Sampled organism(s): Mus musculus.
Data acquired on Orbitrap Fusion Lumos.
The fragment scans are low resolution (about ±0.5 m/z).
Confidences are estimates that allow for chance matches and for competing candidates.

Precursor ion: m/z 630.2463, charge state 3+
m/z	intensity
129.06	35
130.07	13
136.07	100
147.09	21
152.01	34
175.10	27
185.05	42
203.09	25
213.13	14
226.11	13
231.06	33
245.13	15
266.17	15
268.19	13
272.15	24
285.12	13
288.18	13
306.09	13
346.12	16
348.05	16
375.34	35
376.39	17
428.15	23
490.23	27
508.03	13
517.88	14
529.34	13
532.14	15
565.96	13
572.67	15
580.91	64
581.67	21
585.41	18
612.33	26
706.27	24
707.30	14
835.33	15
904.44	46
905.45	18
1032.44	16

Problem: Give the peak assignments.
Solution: {"175.10": "y1", "203.09": "a2", "231.06": "b2", "288.18": "y2", "346.12": "b3", "375.34": "y3", "490.23": "y4", "565.96": "y9^2", "585.41": "y10-98^2", "706.27": "y6", "707.30": "y6+i", "835.33": "y7", "1032.44": "y9-98"}

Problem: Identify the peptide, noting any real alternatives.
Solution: DDDEFHKS[Phospho]ESEDSIR (fairly high) or DDDEFHKSES[Phospho]EDSIR (very low)
Positional isomers that this scan does not fully resolve.